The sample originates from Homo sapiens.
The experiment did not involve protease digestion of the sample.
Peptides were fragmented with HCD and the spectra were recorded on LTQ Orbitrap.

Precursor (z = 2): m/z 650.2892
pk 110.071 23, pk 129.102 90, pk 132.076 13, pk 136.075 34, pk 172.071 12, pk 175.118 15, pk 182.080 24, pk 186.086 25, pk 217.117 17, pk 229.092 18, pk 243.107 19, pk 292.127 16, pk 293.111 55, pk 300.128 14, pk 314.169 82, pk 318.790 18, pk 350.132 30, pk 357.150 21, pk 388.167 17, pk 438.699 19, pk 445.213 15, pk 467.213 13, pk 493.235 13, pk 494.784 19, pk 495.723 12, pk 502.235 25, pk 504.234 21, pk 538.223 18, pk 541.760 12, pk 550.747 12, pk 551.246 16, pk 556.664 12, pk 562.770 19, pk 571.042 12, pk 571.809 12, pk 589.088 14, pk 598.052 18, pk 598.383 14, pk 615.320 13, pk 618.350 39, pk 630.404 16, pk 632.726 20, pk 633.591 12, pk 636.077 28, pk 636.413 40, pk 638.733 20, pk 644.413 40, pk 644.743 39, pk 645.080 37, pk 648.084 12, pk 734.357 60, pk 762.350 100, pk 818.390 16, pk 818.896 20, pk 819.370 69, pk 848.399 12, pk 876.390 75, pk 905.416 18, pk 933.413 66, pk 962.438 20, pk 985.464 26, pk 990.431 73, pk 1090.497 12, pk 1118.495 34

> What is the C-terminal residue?
It is tyrosine (Y).

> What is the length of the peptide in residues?
Residue count: 14.

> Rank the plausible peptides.
GGRSSGPYGGGGQY, firm, 99%

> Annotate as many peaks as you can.
762.350 [b8]; 876.390 [b10]; 990.431 [b12]; 819.370 [b9]; 933.413 [b11]; 734.357 [a8]; 293.111 [y2-NH3]; 136.075 [imm Y]; 1118.495 [b13]; 350.132 [y3-NH3]; 502.235 [b6]; 182.080 [y1]; 962.438 [a12]; 438.699 [b10++]; 243.107 [int GGQ]; 229.092 [int GGGG]; 538.223 [y6]; 905.416 [a11]; 292.127 [y2-H2O]; 551.246 [b13-H2O++ isotope]; 445.213 [b5]; 300.128 [int GGGQ]; 467.213 [b11++]; 848.399 [a10]; 1090.497 [a13]; 495.723 [b12++]; 172.071 [int GGG]; 550.747 [b13-H2O++]

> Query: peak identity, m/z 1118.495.
The ion b13 gives the peak at m/z 1118.495; it corresponds to the first 13 residues (GGRSSGPYGGGGQ), charge 1+.

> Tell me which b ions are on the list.
b5, b6, b8, b9, b10, b11, b12 and b13.

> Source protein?
Heterogeneous nuclear ribonucleoprotein A1 (HNRNPA1, P09651), residues 334 to 347; the same sequence is also encoded elsewhere (other genes: 1).

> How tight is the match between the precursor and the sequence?
Against the calculated m/z of 650.2893, the error is -0.1 ppm.